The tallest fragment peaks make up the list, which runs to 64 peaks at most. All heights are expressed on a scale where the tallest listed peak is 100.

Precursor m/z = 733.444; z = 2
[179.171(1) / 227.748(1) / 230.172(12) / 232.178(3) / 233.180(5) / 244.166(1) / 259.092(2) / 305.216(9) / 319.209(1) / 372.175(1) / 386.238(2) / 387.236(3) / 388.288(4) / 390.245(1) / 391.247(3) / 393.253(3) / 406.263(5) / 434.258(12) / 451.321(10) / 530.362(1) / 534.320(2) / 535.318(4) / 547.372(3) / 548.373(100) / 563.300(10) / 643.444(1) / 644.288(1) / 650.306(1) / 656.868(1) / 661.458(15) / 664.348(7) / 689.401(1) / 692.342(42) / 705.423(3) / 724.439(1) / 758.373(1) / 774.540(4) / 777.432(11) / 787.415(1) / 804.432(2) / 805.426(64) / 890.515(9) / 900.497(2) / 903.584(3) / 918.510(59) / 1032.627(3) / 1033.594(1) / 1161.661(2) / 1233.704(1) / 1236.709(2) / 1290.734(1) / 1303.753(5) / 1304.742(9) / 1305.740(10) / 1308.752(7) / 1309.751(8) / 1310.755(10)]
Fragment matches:
mz,ion
259.092,internal EE
305.216,whole tag
372.175,internal EEL
406.263,a1
434.258,b1
451.321,y1
530.362,y2-H2O
548.373,y2
563.300,b2
643.444,y3-H2O
661.458,y3
664.348,a3
692.342,b3
724.439,precursor-H2O 2+
774.540,y4
777.432,a4
787.415,b4-H2O
805.426,b4
890.515,a5
900.497,b5-H2O
903.584,y5
918.510,b5
1032.627,y6
Suggested sequence: [TMTpro]-EEELLPK[TMTpro] (confident)
Modified residues: a TMTpro tag on the N-terminus and a TMTpro tag on K7; Matched intensity: 76%; Bond coverage: 6 of 6; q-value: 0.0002; Taxon: Homo sapiens; Stretches of unproven order: none

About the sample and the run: The sample comes from Homo sapiens. Experimental condition: material: cells. The peptides come from proteins digested with trypsin. Which fragmentation method? HCD.